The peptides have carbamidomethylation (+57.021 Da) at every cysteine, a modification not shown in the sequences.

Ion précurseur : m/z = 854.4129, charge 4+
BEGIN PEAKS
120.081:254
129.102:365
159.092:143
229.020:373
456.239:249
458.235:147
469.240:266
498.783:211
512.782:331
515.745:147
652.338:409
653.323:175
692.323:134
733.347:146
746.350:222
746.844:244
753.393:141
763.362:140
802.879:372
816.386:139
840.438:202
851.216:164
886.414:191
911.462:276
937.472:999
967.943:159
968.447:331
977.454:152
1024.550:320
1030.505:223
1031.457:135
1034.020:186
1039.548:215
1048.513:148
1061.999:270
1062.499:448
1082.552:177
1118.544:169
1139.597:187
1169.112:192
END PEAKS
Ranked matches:
1. KRSDAEEVDFAGWLCSTIGLNQPSTPTHAAGV (fairly confident, 90%)
PTMs: only the fixed ones
Theoretical neutral mass: 3413.6310 Da
Precursor mass error: -2.5 ppm
Bonds covered: 10 of 31
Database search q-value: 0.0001
Protein's organism: Homo sapiens
Stretches of unproven order: K1-E7, F10-W13, C15-G19, N21-Q22, P23-S24, P26-V32
Ions assigned: 120.081 is imm(F), 159.092 is imm(W), 458.235 is b8++, 469.240 is y10++, 515.745 is b9++, 652.338 is y7+, 746.350 is b13++, 753.393 is y8+, 802.879 is b14++, 816.386 is b7+, 937.472 is y10+, 967.943 is b17-H2O++, 968.447 is b17-NH3++, 1048.513 is y11-NH3+, 1061.999 is b19++, 1062.499 is b19++ M+1, 1118.544 is b20++

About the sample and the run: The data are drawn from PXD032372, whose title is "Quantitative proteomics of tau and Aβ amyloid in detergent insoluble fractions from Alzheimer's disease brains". The sample is from Homo sapiens. Proteins were subjected to digestion with Lys-N. Data were collected with HCD fragmentation on Orbitrap Eclipse.